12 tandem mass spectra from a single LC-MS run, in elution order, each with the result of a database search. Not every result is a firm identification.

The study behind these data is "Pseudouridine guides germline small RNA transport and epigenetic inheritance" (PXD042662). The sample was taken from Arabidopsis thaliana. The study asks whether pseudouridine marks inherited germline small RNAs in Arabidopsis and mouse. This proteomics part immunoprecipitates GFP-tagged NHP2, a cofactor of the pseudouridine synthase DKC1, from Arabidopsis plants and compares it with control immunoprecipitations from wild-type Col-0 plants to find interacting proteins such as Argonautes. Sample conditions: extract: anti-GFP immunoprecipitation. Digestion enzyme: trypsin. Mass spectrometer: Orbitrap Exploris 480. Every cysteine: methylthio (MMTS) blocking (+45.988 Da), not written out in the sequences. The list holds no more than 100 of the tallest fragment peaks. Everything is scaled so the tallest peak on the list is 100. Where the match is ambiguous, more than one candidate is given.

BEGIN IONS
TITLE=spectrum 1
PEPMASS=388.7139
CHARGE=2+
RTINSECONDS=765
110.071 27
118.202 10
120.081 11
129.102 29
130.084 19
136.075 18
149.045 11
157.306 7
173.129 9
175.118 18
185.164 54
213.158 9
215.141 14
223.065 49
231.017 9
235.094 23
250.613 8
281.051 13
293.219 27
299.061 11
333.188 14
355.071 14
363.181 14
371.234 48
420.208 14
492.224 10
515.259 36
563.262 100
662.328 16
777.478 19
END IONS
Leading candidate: LVAEGMR via the M+1 peak
ID confidence: good
Annotation: y1 at 175.118; a2 at 185.164; b2 at 213.158; y3 at 363.181; y4 at 492.224; y5 at 563.262; y6 at 662.328

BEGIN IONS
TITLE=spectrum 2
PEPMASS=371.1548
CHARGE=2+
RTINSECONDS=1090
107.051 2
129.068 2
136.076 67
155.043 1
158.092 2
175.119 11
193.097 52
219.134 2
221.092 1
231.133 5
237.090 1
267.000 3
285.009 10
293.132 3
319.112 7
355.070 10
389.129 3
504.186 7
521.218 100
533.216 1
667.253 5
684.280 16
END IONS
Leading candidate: no reliable match

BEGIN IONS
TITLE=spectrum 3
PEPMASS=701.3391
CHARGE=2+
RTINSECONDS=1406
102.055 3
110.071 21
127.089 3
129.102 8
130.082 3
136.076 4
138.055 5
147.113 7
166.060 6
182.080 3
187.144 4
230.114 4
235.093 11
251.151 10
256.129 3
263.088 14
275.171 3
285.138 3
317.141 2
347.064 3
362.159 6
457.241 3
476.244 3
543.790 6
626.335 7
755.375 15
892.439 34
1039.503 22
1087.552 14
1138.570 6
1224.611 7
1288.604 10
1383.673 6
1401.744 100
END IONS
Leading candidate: CIVFHEVQHSR via the M+1 peak
ID confidence: good
Annotation: imm E at 102.055; imm H at 110.071; a2 at 235.093; b2 at 263.088; b3 at 362.159; y5 at 626.335; y6 at 755.375; y7 at 892.439; y8 at 1039.503; y9 at 1138.570

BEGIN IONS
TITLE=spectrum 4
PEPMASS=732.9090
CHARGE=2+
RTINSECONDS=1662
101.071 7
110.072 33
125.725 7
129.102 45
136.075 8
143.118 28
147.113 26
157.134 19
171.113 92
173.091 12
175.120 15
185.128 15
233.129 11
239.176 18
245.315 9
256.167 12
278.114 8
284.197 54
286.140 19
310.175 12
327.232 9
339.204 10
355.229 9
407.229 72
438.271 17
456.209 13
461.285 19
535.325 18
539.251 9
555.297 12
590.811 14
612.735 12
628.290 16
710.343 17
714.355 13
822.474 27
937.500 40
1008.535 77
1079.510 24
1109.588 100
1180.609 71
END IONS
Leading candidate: VALATADSSLKPYK via the M+1 peak
ID confidence: firm
Annotation: y1-H2O at 129.102; imm Y at 136.075; a2 at 143.118; y1 at 147.113; internal AL-CO at 157.134; b2 at 171.113; internal AT at 173.091; internal AL at 185.128; internal ALA at 256.167; b3 at 284.197; y2 at 310.175; b4 at 355.229; y3 at 407.229; b5-H2O at 438.271; y4 at 535.325; y10(2+) at 555.297; y11(2+) at 590.811; y7 at 822.474; y8 at 937.500; y9 at 1008.535; y10 at 1109.588; y11 at 1180.609

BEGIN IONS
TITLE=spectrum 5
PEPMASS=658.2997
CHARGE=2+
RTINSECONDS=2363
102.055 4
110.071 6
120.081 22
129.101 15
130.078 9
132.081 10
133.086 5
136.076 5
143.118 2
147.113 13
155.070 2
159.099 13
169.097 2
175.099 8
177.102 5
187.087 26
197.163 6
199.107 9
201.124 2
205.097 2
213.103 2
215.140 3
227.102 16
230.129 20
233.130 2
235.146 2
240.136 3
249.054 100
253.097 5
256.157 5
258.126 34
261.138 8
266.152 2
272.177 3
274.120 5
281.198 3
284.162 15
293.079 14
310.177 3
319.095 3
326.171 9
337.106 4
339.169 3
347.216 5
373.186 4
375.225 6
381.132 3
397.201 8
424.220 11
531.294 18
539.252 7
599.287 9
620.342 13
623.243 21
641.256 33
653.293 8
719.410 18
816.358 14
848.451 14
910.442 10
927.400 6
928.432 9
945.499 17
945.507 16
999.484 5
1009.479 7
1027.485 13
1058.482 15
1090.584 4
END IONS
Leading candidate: AWIEYNN(deam)NYK
ID confidence: good
Annotation: imm E at 102.055; imm Y at 136.076; y1 at 147.113; a2 at 230.129; b2 at 258.126; y2 at 310.177; y3 at 424.220; y4 at 539.252; y5 at 653.293; y6 at 816.358; y7-H2O at 927.400; y8 at 1058.482

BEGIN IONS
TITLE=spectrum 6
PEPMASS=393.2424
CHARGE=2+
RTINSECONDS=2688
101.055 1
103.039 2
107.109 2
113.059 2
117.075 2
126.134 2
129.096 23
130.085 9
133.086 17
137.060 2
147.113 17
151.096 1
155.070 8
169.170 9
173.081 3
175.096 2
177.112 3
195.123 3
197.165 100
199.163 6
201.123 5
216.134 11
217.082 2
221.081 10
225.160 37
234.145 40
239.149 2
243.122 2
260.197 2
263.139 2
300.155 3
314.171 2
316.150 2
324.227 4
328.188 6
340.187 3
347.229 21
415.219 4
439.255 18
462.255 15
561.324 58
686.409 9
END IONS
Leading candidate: (+26)-VVVDSLK
ID confidence: tentative
Annotation: y1-NH3 at 130.085; y1 at 147.113; a2 at 197.165; internal SL at 201.123; b2 at 225.160; y2 at 260.197; internal VVD at 314.171; internal DSL at 316.150; b3 at 324.227; y3 at 347.229; internal VDSL at 415.219; b4 at 439.255; y4 at 462.255; y5 at 561.324

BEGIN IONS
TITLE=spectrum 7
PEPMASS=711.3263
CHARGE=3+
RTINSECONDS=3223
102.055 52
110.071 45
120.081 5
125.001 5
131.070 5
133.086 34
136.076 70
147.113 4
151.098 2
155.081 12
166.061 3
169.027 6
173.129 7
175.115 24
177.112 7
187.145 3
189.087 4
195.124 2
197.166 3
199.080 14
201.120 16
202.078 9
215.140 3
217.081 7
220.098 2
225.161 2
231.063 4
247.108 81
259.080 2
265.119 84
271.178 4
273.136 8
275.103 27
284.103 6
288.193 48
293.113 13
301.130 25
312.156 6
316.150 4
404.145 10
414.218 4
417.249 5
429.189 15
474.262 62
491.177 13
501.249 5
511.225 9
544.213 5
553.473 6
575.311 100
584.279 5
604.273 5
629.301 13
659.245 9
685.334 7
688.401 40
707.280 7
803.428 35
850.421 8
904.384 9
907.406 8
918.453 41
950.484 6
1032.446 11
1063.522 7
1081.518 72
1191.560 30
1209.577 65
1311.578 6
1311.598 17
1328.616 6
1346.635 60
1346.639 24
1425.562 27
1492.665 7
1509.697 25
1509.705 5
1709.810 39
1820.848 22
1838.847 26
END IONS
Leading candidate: EYESLYHQYDDLTGEIR via the M+1 peak
ID confidence: firm
Annotation: a1 at 102.055; imm H at 110.071; imm Y at 136.076; y1 at 175.115; internal LT-CO at 187.145; internal ES-CO at 189.087; internal LT at 215.140; internal ES at 217.081; internal DD at 231.063; a2 at 265.119; y2-NH3 at 271.178; internal YH-CO at 273.136; b2-H2O at 275.103; b2 at 293.113; internal YH at 301.130; b3-H2O at 404.145; y3 at 417.249; internal YHQ at 429.189; y4 at 474.262; b4-H2O at 491.177; internal SLYH at 501.249; internal HQYD at 544.213; y5 at 575.311; y6 at 688.401; y7 at 803.428; b7-H2O at 904.384; y8 at 918.453; b8-H2O at 1032.446; y9 at 1081.518; y10-H2O at 1191.560; y10 at 1209.577; y11-H2O at 1328.616; y11 at 1346.635; b11-H2O at 1425.562; y12-NH3 at 1492.665; y12 at 1509.697; y14 at 1709.810; y15-H2O at 1820.848; y15 at 1838.847

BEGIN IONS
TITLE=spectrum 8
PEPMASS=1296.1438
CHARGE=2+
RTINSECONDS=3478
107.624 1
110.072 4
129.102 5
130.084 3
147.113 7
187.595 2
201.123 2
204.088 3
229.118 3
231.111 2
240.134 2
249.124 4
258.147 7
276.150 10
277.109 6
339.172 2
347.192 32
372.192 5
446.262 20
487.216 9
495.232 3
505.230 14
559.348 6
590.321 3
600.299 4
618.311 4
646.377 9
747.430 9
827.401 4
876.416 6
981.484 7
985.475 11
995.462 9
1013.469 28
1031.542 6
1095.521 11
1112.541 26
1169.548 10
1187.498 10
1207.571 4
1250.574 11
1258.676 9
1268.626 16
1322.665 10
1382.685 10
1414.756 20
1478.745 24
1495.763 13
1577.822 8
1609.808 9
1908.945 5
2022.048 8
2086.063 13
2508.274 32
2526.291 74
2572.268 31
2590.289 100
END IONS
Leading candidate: EFLDISGNHVGVNINSM(ox)TSLVAEK via the M+1 peak
ID confidence: firm
Annotation: imm H at 110.072; y1-H2O at 129.102; y1-NH3 at 130.084; y1 at 147.113; internal IS at 201.123; internal LD at 229.118; a2 at 249.124; y2-H2O at 258.147; y2 at 276.150; y3 at 347.192; b3-H2O at 372.192; y4 at 446.262; b4-H2O at 487.216; b4 at 505.230; y5 at 559.348; a5 at 590.321; b5-H2O at 600.299; b5 at 618.311; y6 at 646.377; y7 at 747.430; b8 at 876.416; y9 at 981.484; a9 at 985.475; b9-H2O at 995.462; b9 at 1013.469; y10-CH4SO at 1031.542; y10 at 1095.521; b10 at 1112.541; b11 at 1169.548; b12 at 1268.626; y12 at 1322.665; b13 at 1382.685; y14-CH4SO at 1414.756; y14 at 1478.745; b14 at 1495.763; y15 at 1577.822; b15 at 1609.808; y20 at 2086.063; parent at 2590.289

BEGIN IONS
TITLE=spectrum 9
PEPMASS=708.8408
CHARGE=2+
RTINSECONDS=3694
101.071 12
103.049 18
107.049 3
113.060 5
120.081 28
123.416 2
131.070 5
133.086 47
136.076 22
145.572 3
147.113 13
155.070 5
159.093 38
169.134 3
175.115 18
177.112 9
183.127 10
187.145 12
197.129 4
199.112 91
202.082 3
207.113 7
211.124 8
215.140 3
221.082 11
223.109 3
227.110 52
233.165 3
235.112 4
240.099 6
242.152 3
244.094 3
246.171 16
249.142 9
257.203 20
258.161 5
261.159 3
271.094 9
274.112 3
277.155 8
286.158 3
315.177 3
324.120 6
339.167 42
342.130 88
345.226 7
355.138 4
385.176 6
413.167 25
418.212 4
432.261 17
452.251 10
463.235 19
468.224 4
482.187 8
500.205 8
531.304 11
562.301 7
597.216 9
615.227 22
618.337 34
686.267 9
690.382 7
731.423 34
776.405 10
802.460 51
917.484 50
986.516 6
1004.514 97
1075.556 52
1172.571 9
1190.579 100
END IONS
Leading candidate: (+26)-AEDASDALSWVAR
ID confidence: good
Annotation: imm W at 159.093; internal WV-CO at 258.161; internal WV at 286.158; b3-H2O at 324.120; b3 at 342.130; y3 at 345.226; b4 at 413.167; b5-H2O at 482.187; b5 at 500.205; y4 at 531.304; b6-H2O at 597.216; b6 at 615.227; y5 at 618.337; b7 at 686.267; y6 at 731.423; y7 at 802.460; y8 at 917.484; y9-H2O at 986.516; y9 at 1004.514; y10 at 1075.556; y11-H2O at 1172.571; y11 at 1190.579

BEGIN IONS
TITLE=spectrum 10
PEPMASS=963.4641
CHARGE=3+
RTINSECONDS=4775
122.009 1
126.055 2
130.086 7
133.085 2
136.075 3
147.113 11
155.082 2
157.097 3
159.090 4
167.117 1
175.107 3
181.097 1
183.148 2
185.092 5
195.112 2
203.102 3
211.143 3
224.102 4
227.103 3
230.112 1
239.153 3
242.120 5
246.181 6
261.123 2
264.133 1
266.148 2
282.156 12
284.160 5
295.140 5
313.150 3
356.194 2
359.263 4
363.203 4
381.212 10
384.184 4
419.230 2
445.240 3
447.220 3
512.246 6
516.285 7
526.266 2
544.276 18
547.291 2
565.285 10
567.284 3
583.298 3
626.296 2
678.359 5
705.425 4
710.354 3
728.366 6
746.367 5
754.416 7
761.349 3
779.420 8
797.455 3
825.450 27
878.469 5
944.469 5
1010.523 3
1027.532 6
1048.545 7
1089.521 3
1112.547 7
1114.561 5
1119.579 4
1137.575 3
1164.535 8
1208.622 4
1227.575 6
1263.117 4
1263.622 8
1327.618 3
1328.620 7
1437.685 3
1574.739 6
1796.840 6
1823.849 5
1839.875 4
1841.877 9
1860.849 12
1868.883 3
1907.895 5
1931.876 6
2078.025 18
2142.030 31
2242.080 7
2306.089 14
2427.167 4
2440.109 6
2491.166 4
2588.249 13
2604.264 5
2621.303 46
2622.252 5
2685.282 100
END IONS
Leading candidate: unassigned

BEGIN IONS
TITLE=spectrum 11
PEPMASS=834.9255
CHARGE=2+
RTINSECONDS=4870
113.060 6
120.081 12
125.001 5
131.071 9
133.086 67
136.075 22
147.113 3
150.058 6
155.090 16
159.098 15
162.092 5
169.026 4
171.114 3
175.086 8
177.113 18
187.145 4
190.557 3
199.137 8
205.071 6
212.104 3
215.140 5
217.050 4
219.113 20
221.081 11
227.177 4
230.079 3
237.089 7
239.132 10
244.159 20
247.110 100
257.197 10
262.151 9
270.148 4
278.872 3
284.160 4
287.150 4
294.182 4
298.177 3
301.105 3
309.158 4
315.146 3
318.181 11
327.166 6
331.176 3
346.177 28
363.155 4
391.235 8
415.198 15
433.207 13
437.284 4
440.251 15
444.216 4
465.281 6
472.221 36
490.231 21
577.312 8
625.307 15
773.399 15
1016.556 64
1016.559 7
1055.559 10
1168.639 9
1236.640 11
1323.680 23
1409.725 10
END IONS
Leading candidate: (+26)-YGVSGYPTIQWFPK
ID confidence: good
Annotation: imm F at 120.081; imm Y at 136.075; y1 at 147.113; a1 at 162.092; internal TI-CO at 187.145; internal TI at 215.140; a2 at 219.113; b2 at 247.110; internal QW-CO at 287.150; internal QW at 315.146; a3 at 318.181; b3 at 346.177; y3 at 391.235; b4-H2O at 415.198; b4 at 433.207; internal PTIQ at 440.251; b5-H2O at 472.221; b5 at 490.231; y4 at 577.312; internal PTIQWF at 773.399; y8 at 1016.556; y10 at 1236.640; y11 at 1323.680

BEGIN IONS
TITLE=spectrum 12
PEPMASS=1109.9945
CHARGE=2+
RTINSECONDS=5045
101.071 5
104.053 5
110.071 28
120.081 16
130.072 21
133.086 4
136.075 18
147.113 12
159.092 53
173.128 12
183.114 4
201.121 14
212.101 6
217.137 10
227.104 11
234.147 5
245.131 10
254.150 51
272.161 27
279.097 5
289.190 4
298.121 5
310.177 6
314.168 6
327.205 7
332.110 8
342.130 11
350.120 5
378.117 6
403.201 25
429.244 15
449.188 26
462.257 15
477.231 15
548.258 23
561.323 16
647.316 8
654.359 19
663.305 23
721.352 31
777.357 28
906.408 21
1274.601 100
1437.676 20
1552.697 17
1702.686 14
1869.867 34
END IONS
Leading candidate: ASIMICDYPSAIENWSNEK via the M+2 peak
ID confidence: firm
Annotation: imm M at 104.053; imm Y at 136.075; y1 at 147.113; imm W at 159.092; internal IM-CO at 217.137; internal IM at 245.131; b3-H2O at 254.150; b3 at 272.161; internal DY at 279.097; internal ICD at 378.117; b4 at 403.201; y4 at 477.231; y5 at 663.305; y6 at 777.357; y7 at 906.408; y11 at 1274.601; y12 at 1437.676; y13 at 1552.697